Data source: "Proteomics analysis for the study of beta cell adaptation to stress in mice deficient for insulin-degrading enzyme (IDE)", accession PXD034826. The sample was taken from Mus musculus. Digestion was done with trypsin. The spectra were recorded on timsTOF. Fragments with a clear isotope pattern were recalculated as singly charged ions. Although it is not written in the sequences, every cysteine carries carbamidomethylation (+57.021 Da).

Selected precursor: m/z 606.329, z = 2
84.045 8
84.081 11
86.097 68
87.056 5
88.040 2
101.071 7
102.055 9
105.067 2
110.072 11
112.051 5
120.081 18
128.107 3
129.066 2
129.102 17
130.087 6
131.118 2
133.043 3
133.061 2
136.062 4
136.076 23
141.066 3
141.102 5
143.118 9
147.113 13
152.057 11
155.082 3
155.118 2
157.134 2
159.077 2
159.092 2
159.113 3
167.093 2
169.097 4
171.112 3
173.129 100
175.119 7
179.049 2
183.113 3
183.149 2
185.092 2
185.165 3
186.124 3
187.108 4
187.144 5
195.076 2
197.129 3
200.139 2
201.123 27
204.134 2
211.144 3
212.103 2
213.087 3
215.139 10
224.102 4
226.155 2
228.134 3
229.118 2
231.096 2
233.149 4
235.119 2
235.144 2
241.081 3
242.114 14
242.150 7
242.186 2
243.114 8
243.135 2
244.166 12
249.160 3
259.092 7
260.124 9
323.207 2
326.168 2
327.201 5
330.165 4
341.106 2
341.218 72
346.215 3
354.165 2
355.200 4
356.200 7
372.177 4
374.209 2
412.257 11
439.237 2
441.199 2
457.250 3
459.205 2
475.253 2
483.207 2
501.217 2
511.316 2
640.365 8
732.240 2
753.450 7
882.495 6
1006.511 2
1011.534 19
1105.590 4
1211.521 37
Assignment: SLEEKYTTIK, probability 0.40
Peak labels: E-H2O immonium (84.045); K-NH3 immonium (84.081); L/I immonium (86.097); E immonium (102.055); y1-H2O (129.102); y1-NH3 (130.087); Y immonium (136.076); y1 (147.113); a2 (173.129); b2-H2O (183.113); b2 (201.123); y2-H2O (242.186); b3 (330.165); internal LEE-H2O (354.165); internal LEE (372.177); b4-H2O (441.199); b4 (459.205); y6 (753.450); y7 (882.495); y8 (1011.534)